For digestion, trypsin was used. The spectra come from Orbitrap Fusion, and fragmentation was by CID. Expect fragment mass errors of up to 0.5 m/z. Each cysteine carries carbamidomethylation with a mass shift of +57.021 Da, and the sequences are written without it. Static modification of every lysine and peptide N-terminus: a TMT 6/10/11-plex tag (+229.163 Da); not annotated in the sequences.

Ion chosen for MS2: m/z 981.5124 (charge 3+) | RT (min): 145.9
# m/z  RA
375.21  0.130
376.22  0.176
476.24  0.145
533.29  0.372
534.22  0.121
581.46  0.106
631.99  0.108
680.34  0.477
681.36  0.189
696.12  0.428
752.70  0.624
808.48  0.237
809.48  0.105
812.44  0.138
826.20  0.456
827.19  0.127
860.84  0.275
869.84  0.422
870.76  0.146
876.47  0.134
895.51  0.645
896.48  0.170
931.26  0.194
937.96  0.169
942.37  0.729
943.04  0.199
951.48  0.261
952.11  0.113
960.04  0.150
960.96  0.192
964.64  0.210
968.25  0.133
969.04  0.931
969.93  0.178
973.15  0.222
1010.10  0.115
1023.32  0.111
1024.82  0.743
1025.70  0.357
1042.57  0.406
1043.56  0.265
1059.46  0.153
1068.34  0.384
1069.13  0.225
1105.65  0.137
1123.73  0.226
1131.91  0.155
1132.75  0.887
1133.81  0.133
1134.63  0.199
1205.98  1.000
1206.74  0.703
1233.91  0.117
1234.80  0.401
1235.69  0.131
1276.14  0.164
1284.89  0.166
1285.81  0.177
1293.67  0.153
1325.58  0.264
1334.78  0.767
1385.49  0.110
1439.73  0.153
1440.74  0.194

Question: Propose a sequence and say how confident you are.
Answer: HLPNLLDETQIFSYFSQFGTVTR
P(correct): 0.99

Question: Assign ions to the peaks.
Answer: y3 at 375.21, y4 at 476.24, y5 at 533.29, y6 at 680.34, y7 at 808.48, y8 at 895.51, y9 at 1042.57, y12 at 1439.73, b8(2+) at 581.46, b9(2+) at 631.99, b10(2+) at 696.12, b11(2+) at 752.70, b12(2+) at 826.20, b13(2+) at 869.84, b15(2+) at 1024.82, b16(2+) at 1068.34, b18(2+) at 1205.98, b20(2+) at 1284.89, y5 isotope at 534.22, y6 isotope at 681.36, y7 isotope at 809.48, y8 isotope at 896.48, y9 isotope at 1043.56

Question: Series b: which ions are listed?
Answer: b8, b9, b10, b11, b12, b13, b15, b16, b18 and b20.

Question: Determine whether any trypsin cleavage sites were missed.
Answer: There are none.

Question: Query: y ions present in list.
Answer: y3, y4, y5, y6, y7, y8, y9 and y12.